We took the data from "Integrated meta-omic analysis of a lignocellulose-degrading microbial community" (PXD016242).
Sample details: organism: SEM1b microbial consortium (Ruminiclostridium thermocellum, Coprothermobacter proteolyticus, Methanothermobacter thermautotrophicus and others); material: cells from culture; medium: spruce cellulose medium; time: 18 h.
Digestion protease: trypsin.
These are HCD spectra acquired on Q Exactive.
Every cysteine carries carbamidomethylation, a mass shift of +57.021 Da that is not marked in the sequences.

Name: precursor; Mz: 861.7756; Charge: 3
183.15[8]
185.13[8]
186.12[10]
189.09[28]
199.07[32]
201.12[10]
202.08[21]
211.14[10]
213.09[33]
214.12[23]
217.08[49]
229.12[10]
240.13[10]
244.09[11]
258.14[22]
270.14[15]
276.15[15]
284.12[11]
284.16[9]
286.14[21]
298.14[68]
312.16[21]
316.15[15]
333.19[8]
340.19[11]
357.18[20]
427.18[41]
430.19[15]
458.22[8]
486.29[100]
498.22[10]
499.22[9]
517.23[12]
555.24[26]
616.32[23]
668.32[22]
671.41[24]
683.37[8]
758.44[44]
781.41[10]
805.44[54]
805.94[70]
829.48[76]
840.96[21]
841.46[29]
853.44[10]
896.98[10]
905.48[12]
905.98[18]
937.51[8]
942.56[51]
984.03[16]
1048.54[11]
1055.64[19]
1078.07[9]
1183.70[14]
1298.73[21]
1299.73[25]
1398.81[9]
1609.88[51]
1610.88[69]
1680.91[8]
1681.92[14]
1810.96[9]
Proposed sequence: DTVNSTGVEAPDVDQLIASGKPLEK [very strong, 99%]
Explained intensity: 88%
Cleavages seen: 16 of 24
Observed mass: 2582.305 Da
Residues whose order the peaks leave open: D1-T2, T6-V8, P11-V13, G20-K21, P22-L23, E24-K25
Marked peaks: y4 486.29 | y8 829.48 | y15²⁺ isotope 805.94 | y15 isotope 1610.88 | b3-H2O 298.14 | y15²⁺ 805.44 | y9 942.56 | y15 1609.88 | b2 217.08 | y7 758.44 | int(PDVD) 427.18 | int(PD) 213.09 | b2-H2O 199.07 | y16²⁺ isotope 841.46 | a2 189.09 | int(PDVDQ) 555.24 | y12 isotope 1299.73 | y6 671.41 | int(VN) 214.12 | int(PDVDQL) 668.32 | y2-H2O 258.14 | y12 1298.73 | int(PDV) 312.16 | y16²⁺ 840.96 | int(NS) 202.08 | int(GVE) 286.14 | int(DQL) 357.18 | y10 1055.64 | y17²⁺ isotope 905.98 | y2 276.15 | b4 430.19 | b3 316.15 | y16 isotope 1681.92 | y11 1183.70 | y17²⁺ 905.48 | b5 517.23 | int(PLE) 340.19 | int(APD) 284.12 | int(DQ) 244.09 | int(TV) 201.12 | int(PL) 211.14 | int(VE) 229.12 | y17-NH3²⁺ 896.98 | int(GK) 186.12 | b5-H2O 499.22 | int(PL-CO) 183.15 | y16 1680.91 | int(IA) 185.13